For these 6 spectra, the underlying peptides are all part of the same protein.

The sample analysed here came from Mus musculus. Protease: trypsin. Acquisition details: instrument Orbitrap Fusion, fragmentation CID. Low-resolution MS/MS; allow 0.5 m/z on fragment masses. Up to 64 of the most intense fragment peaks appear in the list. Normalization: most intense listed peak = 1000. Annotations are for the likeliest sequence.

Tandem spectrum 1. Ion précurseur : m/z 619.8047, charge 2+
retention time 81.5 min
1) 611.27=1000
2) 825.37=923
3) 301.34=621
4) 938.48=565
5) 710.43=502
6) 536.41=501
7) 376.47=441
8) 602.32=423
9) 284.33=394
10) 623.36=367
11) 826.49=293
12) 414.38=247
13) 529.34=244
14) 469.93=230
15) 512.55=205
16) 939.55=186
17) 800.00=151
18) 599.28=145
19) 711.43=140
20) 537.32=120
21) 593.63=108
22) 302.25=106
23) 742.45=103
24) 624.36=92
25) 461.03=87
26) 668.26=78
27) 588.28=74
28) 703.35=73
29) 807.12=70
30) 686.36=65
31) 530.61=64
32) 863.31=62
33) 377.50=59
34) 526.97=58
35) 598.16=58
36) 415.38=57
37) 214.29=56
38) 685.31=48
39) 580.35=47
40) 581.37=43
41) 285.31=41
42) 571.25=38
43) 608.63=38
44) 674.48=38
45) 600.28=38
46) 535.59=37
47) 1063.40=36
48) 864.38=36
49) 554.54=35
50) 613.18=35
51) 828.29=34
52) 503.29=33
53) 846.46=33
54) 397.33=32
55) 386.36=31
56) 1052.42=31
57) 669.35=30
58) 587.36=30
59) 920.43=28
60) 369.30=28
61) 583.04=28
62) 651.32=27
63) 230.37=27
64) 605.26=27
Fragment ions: y1+ +K(tmt) (376.47), y2+ +C(cam) (536.41), y3+ +S (623.36), y4+ +S (710.43), y5+ +D (825.37), y6+ +I (938.48), y6++ (469.93), y7++ +N (526.97), b2+ +WN (301.34), b3+ +I (414.38), b4+ +D (529.34), b6+ +SS (703.35), b7+ +C(cam) (863.31), y6-H2O++ (461.03), b2-NH3+ (284.33), b3-NH3+ (397.33), b5-NH3+ (599.28), b6-H2O+ (685.31), b6-NH3+ (686.36), b7-NH3+ (846.46), a3+ (386.36), p-H2O++ (611.27), y1+ iso1 (377.50), b3+ iso1 (415.38), y2+ iso1 (537.32), b5-NH3+ iso1 (600.28), y3+ iso1 (624.36), y4+ iso1 (711.43), y5+ iso1 (826.49), b7+ iso1 (864.38), y6+ iso1 (939.55)
Top hit: WNIDSSC(cam)K(tmt)
Posterior probability: 99%

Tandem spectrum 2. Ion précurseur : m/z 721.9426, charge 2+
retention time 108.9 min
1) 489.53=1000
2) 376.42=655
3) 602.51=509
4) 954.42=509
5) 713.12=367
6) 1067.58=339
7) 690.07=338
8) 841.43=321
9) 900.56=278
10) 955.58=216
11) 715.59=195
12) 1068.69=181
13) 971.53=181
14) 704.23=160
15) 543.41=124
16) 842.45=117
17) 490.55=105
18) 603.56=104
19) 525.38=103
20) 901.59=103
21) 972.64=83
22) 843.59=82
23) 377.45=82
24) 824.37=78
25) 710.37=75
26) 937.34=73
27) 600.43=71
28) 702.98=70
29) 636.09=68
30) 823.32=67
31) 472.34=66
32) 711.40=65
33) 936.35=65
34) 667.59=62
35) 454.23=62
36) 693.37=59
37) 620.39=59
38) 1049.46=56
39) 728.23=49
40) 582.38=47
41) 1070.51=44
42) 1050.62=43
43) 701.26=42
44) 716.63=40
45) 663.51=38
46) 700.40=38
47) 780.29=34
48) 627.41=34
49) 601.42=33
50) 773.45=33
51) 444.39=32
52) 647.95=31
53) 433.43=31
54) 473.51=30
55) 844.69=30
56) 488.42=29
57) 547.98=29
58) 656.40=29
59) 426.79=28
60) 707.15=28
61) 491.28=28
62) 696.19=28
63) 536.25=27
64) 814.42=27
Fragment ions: y1+ +K(tmt) (376.42), y2+ +I (489.53), y3+ +I (602.51), y4+ +L (715.59), y6+ +GQ (900.56), y7+ +A (971.53), b6+ (543.41), b8+ +GQ (728.23), b9+ +L (841.43), b10+ +I (954.42), b11+ +I (1067.58), b5-H2O+ (454.23), b6-H2O+ (525.38), b7-H2O+ (582.38), b8-H2O+ (710.37), b9-NH3+ (824.37), a5+ (444.39), p-H2O++ (713.12), y1+ iso1 (377.45), y2+ iso1 (490.55), y3+ iso1 (603.56), y4+ iso1 (716.63), b9+ iso1 (842.45), y6+ iso1 (901.59), b10+ iso1 (955.58), y7+ iso1 (972.64), b11+ iso1 (1068.69)
Top hit: TAAEVAGQLIIK(tmt)
Posterior probability: 99%

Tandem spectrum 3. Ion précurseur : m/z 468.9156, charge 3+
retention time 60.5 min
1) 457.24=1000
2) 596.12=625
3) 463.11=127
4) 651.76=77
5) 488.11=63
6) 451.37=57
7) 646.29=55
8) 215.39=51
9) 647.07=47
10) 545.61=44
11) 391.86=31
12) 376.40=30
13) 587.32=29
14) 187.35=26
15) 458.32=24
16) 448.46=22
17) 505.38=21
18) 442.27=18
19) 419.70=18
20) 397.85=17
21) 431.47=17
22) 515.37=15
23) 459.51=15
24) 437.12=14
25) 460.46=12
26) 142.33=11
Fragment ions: y1+ +K(tmt) (376.40), y2+ +E (505.38), y6++ (488.11), y7++ +D (545.61), y8++ +T (596.12), b2+ +LT (215.39), a2+ (187.35), p-H2O+++ (463.11)
Top hit: LTTDFHNAEK(tmt)
Posterior probability: 99%

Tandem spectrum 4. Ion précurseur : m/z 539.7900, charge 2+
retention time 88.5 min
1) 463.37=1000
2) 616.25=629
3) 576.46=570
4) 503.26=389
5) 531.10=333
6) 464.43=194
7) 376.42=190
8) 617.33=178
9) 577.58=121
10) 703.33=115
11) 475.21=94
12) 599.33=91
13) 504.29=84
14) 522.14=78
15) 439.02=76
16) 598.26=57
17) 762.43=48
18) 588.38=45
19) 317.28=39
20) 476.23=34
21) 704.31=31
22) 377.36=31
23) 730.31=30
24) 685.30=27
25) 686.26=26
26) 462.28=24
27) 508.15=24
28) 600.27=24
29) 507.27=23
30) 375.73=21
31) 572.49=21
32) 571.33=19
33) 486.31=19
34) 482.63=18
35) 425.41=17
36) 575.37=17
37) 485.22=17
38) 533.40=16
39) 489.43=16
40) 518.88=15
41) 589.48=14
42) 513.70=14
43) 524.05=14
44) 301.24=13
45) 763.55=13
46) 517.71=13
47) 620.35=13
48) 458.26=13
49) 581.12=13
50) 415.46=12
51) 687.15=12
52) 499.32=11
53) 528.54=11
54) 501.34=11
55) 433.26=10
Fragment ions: y1+ +K(tmt) (376.42), y2+ +S (463.37), y3+ +I (576.46), y4+ +W (762.43), y5++ +N (439.02), b3+ +DSN (317.28), b4+ +W (503.26), b5+ +I (616.25), b6+ +S (703.33), b5-H2O+ (598.26), b5-NH3+ (599.33), b6-H2O+ (685.30), a4+ (475.21), a5+ (588.38), p-H2O++ (531.10), y1+ iso1 (377.36), y2+ iso1 (464.43), b4+ iso1 (504.29), y3+ iso1 (577.58), b5-NH3+ iso1 (600.27), b5+ iso1 (617.33), b6+ iso1 (704.31), y4+ iso1 (763.55)
Top hit: DSNWISK(tmt)
Posterior probability: 99%

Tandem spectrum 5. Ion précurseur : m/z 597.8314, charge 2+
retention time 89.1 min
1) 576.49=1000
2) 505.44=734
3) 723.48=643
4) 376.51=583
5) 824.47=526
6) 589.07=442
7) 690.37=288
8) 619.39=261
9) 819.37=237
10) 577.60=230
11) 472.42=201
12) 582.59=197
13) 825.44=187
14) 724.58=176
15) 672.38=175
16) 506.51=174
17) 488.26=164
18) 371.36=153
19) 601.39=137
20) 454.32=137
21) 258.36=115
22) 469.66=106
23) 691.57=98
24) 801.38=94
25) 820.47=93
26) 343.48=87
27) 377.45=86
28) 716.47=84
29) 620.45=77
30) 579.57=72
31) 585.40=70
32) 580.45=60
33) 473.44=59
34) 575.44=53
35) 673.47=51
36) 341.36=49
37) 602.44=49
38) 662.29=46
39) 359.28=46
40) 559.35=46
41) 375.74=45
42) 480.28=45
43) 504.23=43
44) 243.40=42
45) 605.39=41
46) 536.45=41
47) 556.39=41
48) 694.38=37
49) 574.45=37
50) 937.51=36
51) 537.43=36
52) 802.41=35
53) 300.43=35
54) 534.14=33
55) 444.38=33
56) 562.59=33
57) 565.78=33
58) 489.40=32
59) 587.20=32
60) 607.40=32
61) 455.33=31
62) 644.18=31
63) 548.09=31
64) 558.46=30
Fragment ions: y1+ +K(tmt) (376.51), y2+ +E (505.44), y3+ +A (576.49), y4+ +F (723.48), y5+ +T (824.47), y6++ +I (469.66), b3+ +AGE (258.36), b4+ +I (371.36), b5+ +T (472.42), b6+ +F (619.39), b7+ +A (690.37), b8+ +E (819.37), y1-NH3+ (359.28), y3-H2O+ (558.46), y3-NH3+ (559.35), b5-H2O+ (454.32), b6-H2O+ (601.39), b7-H2O+ (672.38), b8-H2O+ (801.38), a5+ (444.38), p-H2O++ (589.07), y1+ iso1 (377.45), b5-H2O+ iso1 (455.33), b5+ iso1 (473.44), y2+ iso1 (506.51), y3+ iso1 (577.60), b6-H2O+ iso1 (602.44), b6+ iso1 (620.45), b7-H2O+ iso1 (673.47), b7+ iso1 (691.57), y4+ iso1 (724.58), b8-H2O+ iso1 (802.41), b8+ iso1 (820.47), y5+ iso1 (825.44)
Top hit: AGEITFAEK(tmt)
Posterior probability: 99%

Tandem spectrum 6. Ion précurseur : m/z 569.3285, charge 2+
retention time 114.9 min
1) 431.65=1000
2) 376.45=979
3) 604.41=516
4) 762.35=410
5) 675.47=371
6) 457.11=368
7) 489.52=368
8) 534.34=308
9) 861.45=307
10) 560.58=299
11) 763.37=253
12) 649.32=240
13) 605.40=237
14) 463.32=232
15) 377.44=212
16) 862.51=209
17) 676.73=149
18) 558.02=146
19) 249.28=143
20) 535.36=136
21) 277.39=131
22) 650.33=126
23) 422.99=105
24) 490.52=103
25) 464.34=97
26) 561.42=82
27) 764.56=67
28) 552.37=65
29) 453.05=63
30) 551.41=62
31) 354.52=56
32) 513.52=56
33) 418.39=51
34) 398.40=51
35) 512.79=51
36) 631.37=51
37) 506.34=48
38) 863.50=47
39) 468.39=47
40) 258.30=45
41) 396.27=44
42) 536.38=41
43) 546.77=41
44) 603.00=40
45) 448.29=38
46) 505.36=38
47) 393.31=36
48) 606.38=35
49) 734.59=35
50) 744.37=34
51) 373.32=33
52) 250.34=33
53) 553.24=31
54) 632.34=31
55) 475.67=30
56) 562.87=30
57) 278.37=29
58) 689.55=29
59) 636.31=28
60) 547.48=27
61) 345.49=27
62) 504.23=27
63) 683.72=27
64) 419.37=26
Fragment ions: y1+ +K(tmt) (376.45), y2+ +L (489.52), y3+ +D (604.41), y4+ +A (675.47), y5+ +W (861.45), y5++ (431.65), b2+ +LY (277.39), b3+ +W (463.32), b4+ +A (534.34), b5+ +D (649.32), b6+ +L (762.35), b5-H2O+ (631.37), b6-H2O+ (744.37), a2+ (249.28), p-H2O++ (560.58), y1+ iso1 (377.44), b3+ iso1 (464.34), y2+ iso1 (490.52), b4+ iso1 (535.36), y3+ iso1 (605.40), b5+ iso1 (650.33), b6+ iso1 (763.37), y5+ iso1 (862.51)
Top hit: LYWADLK(tmt)
Posterior probability: 99%

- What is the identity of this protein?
  Transferrin receptor protein 1 (Tfrc, Q62351).

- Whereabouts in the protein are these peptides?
  LYWADLK (124-130), AGEITFAEK (261-269), WNIDSSCK (359-366), DSNWISK (528-534), TAAEVAGQLIIK (592-603), LTTDFHNAEK (659-668).

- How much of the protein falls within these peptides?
  The covered part amounts to 53 of 763 residues (7%).